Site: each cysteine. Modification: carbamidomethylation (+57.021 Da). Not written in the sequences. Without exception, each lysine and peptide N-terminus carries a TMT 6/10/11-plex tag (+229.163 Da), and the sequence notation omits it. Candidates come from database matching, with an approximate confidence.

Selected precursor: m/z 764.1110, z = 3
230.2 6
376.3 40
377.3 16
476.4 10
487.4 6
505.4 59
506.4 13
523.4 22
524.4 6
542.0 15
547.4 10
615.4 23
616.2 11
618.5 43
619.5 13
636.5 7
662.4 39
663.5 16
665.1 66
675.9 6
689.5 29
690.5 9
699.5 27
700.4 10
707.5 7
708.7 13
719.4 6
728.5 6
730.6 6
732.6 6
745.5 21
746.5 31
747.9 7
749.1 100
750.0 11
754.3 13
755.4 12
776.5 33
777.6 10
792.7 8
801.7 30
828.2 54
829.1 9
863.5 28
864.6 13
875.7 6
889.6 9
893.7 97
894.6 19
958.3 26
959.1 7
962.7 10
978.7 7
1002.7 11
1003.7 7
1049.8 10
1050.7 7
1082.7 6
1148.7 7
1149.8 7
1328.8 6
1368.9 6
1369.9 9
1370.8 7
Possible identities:
1. NAVQAGLGAAFVSVSAIEK [very strong]
Modified residues: only the fixed ones; Formula: C97[13C]8H174N24[15N]2O30; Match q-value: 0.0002
Assigned peaks:
230.2 6 unassigned
376.3 40 y1
377.3 16 unassigned
476.4 10 unassigned
487.4 6 y2-H2O
505.4 59 y2
506.4 13 unassigned
523.4 22 unassigned
524.4 6 unassigned
542.0 15 b10++
547.4 10 unassigned
615.4 23 b11++
616.2 11 unassigned
618.5 43 y3
619.5 13 y3 13C
636.5 7 unassigned
662.4 39 unassigned
663.5 16 unassigned
665.1 66 b12++
675.9 6 y11++
689.5 29 y4
690.5 9 y4 13C
699.5 27 b13-H2O++
700.4 10 unassigned
707.5 7 unassigned
708.7 13 b13++
719.4 6 unassigned
728.5 6 unassigned
730.6 6 unassigned
732.6 6 unassigned
745.5 21 unassigned
746.5 31 unassigned
747.9 7 unassigned
749.1 100 b14-H2O++
750.0 11 unassigned
754.3 13 unassigned
755.4 12 unassigned
776.5 33 y5
777.6 10 y5 13C
792.7 8 b15-H2O++
801.7 30 b15++
828.2 54 b16-H2O++
829.1 9 unassigned
863.5 28 unassigned
864.6 13 unassigned
875.7 6 y6
889.6 9 unassigned
893.7 97 b17++
894.6 19 unassigned
958.3 26 b18++
959.1 7 unassigned
962.7 10 y7
978.7 7 unassigned
1002.7 11 unassigned
1003.7 7 unassigned
1049.8 10 unassigned
1050.7 7 unassigned
1082.7 6 b10
1148.7 7 unassigned
1149.8 7 unassigned
1328.8 6 b12
1368.9 6 unassigned
1369.9 9 unassigned
1370.8 7 unassigned

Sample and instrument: The analysed material came from Synechococcus elongatus PCC 7942 = FACHB-805. Sample details: strain: PCC 7942; time: dusk; extract: insoluble pellet fraction. The enzyme used for digestion was trypsin. Instrument: Orbitrap Fusion Lumos, CID. Fragment masses are of low resolution, good to about 0.5 m/z.